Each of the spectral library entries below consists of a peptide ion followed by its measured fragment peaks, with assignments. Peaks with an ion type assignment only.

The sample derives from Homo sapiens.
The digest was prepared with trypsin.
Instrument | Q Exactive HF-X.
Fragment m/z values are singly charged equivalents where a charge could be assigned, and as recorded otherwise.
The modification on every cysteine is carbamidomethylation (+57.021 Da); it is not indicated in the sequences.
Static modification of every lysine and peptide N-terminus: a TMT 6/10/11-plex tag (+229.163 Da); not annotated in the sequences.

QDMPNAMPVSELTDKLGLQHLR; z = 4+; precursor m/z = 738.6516
104.053 24 immonium M
110.071 6 immonium H
169.133 33 int. PV-CO
175.119 16 y1
184.108 5 int. PN-CO
197.128 13 int. PV
212.103 38 int. PN
230.170 18 cleaved tag
283.140 9 int. PNA
284.160 5 int. PVS
358.228 5 b1
413.203 7 int. PVSE
425.261 5 y3
473.256 49 b2
576.301 5 a3
604.296 94 b3
701.349 9 b4
723.427 13 y6
787.397 8 a5
815.392 58 b5
836.510 6 y7
858.434 17 a6
886.429 84 b6
1017.469 14 b7
1193.768 53 y8
1308.795 9 y9
1409.843 20 y10
1522.926 20 y11
1651.970 9 y12
1739.001 59 y13
1838.069 21 y14
1917.103 13 y15-H2O
1935.122 100 y15
Confidence: 99%

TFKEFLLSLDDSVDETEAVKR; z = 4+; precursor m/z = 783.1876
120.081 7 immonium F
175.119 8 y1
230.170 13 cleaved tag
702.483 7 y4
932.573 5 y6
964.586 8 b4
1061.616 16 y7
1083.663 5 a5
1111.657 13 b5
1196.748 4 a6
1224.741 18 b6
1337.825 14 b7
1362.745 11 y10
1424.857 9 b8
1477.771 5 y11
1592.799 6 y12
1652.968 5 b10
1767.994 9 b11
1792.914 10 y14
1855.027 4 b12
1906.002 5 y15
2069.127 5 b14
2955.596 6 b20
3129.731 100 p
Confidence: 99%